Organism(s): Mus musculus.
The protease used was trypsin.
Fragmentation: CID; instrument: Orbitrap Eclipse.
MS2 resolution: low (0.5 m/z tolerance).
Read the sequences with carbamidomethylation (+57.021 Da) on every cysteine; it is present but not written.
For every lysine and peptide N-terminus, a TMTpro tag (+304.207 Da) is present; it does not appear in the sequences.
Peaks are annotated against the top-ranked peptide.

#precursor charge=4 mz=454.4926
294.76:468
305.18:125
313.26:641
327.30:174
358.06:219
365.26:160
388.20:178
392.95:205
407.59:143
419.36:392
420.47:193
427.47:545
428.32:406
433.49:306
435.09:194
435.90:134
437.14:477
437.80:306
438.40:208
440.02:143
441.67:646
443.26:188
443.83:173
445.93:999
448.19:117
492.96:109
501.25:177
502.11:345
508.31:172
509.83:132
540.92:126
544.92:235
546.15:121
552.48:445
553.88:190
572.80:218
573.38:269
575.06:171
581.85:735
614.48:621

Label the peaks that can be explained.
y6 2+: 502.11
y7 2+ +C: 581.85
b1 +N: 419.36
b3 2+ +PH: 327.30
b6 2+ +CTS: 501.25
b8 2+ +PE: 614.48

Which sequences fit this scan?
{"NPHCTSPEHK": "fairly high, 90%"}

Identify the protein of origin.
Prolow-density lipoprotein receptor-related protein 1 (Lrp1, Q91ZX7), residues 2895 to 2904.

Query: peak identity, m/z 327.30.
The ion b3 2+ gives the peak at m/z 327.30; it corresponds to the first 3 residues (NPH), charge 2+.

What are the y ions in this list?
y6 and y7.

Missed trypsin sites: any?
The peptide contains none.